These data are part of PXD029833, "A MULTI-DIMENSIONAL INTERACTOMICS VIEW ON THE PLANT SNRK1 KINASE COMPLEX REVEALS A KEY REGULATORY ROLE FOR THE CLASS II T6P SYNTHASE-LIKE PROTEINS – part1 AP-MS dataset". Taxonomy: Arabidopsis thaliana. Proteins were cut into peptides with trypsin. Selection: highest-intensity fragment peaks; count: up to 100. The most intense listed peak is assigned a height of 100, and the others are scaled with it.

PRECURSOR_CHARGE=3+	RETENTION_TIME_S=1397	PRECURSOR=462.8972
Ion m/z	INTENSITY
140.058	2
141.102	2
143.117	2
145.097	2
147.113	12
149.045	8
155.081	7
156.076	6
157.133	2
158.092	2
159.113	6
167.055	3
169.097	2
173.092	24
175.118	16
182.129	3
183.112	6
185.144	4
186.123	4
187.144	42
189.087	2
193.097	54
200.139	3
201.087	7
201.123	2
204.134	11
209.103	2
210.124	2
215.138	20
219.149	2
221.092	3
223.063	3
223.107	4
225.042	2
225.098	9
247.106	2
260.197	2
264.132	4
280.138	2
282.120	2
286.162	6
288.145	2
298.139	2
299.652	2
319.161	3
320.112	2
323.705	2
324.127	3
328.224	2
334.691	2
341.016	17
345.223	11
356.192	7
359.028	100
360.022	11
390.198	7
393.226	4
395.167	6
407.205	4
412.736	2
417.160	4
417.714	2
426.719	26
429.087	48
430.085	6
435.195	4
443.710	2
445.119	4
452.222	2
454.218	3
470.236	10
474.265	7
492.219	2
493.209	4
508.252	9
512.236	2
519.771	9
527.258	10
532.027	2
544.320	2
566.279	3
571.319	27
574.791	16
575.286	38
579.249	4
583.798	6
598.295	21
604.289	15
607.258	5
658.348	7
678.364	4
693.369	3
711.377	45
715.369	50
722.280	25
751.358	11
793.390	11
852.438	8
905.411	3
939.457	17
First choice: GYQVSHGSPEAVR, probability 99%
Calculated monoisotopic mass: 1385.6688 Da | Precursor error: +0.7 ppm | Explained intensity: 33% | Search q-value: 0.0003 | Observed mass: 1385.670 Da | Residues whose order the peaks leave open: G1-Y2, A11-V12
Peaks accounted for: 158.092 y1-NH3, 175.118 y1, 193.097 a2, 221.092 b2, 282.120 int. SHG, 286.162 y5^2, 298.139 int. PEA, 345.223 y3, 417.714 y8-H2O^2, 426.719 y8^2, 452.222 int. QVSH, 470.236 y9^2, 474.265 y4, 519.771 y10^2, 571.319 y5, 574.791 y11-H2O^2, 575.286 y11-NH3^2, 583.798 y11^2, 658.348 y6, 715.369 y7, 852.438 y8, 939.457 y9